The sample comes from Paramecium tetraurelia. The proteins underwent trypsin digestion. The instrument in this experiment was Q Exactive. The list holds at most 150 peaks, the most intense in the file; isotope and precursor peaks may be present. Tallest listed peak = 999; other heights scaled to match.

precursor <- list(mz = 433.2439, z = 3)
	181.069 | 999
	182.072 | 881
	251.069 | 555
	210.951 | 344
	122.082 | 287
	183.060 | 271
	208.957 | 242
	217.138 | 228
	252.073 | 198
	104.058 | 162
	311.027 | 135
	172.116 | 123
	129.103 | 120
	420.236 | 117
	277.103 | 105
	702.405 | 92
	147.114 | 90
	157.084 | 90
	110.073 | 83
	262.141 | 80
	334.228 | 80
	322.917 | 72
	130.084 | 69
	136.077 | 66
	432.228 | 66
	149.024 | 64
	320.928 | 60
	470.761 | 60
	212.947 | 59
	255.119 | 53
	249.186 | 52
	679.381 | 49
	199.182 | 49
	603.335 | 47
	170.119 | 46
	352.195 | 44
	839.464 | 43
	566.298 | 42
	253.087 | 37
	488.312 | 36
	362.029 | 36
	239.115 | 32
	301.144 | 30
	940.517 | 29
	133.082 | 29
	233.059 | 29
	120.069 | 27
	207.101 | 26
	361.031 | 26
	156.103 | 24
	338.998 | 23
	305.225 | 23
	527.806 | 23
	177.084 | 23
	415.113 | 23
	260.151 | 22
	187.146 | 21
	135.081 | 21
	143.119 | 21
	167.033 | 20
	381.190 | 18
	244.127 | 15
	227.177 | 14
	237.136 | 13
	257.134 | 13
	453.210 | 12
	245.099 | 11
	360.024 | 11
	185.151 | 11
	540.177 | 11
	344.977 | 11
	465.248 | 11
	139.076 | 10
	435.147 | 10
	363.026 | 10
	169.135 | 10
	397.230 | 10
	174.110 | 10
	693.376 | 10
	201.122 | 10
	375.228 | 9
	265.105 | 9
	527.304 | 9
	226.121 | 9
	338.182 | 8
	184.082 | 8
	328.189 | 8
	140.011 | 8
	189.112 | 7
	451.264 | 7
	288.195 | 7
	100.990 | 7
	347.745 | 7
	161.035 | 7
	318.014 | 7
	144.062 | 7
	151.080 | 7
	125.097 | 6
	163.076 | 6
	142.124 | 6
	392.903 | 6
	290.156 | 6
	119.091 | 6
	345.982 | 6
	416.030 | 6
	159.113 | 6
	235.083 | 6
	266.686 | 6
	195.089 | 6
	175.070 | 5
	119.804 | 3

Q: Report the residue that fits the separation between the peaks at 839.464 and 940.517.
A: A residue mass of 101.048, that of threonine (T), matches the observed gap of 101.053.

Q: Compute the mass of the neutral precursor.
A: 1296.710 Da, found by subtracting 1.00728 from the m/z and multiplying the difference by 3.

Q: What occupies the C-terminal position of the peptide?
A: The residue is lysine (K).

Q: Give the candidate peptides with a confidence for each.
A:
1. MILTHVDLIDK | high

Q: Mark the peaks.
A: y1 at 147.11, y2 at 262.14, y3 at 375.23, y4 at 488.31, y5 at 603.34, y6 at 702.41, y7 at 839.46, y7++ at 420.24, y8 at 940.52, y8++ at 470.76, y9++ at 527.30, y1-H2O at 129.10, y1-NH3 at 130.08, y2-H2O at 244.13, a2 at 217.14, imm(H) at 110.07

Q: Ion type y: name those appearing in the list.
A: y1, y2, y3, y4, y5, y6, y7, y8 and y9.

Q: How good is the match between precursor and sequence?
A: The m/z should be 433.2443 in theory, so the error is -1.0 ppm.

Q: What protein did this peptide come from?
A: DNA-directed RNA polymerases I, II, and III subunit RPABC5 (GSPATT00012019001, A0D0A0), residues 48 to 58 (shared; other genes: 1).